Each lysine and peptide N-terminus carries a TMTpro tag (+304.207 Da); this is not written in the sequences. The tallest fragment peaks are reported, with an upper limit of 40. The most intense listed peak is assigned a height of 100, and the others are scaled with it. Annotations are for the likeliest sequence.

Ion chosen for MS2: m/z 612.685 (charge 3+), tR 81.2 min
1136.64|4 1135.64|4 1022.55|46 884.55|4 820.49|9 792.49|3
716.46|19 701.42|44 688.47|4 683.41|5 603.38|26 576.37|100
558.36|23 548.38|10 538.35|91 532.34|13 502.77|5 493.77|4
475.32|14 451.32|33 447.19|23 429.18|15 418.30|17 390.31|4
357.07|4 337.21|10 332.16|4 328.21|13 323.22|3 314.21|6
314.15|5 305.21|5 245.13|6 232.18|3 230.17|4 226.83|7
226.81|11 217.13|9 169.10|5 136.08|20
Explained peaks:
  451.32 y1
  538.35 y2
  701.42 y3
  418.30 b1
  475.32 b2
  576.37 b3
  820.49 b5
  1022.55 b7
  1135.64 b8
  683.41 y3-H2O
  558.36 b3-H2O
  390.31 a1
  548.38 a3
  792.49 a5
  217.13 int PF-CO
  245.13 int PF
  314.15 int PFS-H2O
  332.16 int PFS
  447.19 int PFSD
  136.08 imm. Y
  305.21 tag ion
  1136.64 b8 M+1
ID: IGTPFSDLYSK (prob. 0.99)
PTMs: only the fixed ones
Calculated mass: 1835.0326 Da
Share of listed intensity explained: 75%
Backbone bonds with an ion: 8 of 10
Measured neutral mass: 1835.033 Da
Order not shown by the fragments: P4-F5, S6-D7

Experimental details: Digest: trypsin. Measured on Orbitrap Fusion Lumos.